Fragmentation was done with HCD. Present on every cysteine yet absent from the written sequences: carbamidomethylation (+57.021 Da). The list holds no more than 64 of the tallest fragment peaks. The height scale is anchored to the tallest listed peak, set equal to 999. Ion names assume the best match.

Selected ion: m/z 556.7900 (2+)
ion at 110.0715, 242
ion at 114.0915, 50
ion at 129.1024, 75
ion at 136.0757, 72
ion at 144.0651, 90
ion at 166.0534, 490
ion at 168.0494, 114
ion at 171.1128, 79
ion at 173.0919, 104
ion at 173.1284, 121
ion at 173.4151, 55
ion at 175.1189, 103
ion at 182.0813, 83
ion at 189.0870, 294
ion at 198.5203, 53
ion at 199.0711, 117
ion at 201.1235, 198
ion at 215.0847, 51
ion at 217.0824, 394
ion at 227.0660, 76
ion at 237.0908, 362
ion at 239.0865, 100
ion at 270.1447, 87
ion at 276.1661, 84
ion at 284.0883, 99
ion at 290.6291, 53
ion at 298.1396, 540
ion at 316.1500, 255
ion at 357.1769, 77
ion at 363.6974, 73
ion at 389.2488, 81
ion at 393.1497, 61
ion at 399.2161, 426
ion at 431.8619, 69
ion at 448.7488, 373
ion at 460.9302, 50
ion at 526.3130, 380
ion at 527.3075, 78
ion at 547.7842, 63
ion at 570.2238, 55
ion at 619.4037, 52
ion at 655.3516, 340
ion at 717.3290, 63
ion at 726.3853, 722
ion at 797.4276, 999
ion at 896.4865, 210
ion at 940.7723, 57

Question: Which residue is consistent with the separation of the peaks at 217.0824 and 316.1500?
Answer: Subtraction gives 99.0676, which matches the residue mass of valine (V) (99.0684).

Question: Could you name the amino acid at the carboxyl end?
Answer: Arginine (R)

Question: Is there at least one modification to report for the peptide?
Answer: No modifications to list.

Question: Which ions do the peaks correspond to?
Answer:
110.0715	H immonium
171.1128	int(VA)
173.1284	int(TV-CO)
175.1189	y1
189.0870	a2
199.0711	b2-H2O
201.1235	int(TV)
217.0824	b2
276.1661	y2
298.1396	b3-H2O
316.1500	b3
363.6974	y6++
389.2488	y3
399.2161	y7++
448.7488	y8++
526.3130	y4
547.7842	precursor-H2O++
655.3516	y5
726.3853	y6
797.4276	y7
896.4865	y8

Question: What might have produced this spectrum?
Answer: DTVAAEHLTR, probability 0.99

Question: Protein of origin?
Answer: Ephrin type-B receptor 4 (EPHB4, P54760), residues 139 to 148.

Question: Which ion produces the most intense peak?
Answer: mz=797.4276; ion=y7; description=the last 7 residues (AAEHLTR), charge 1+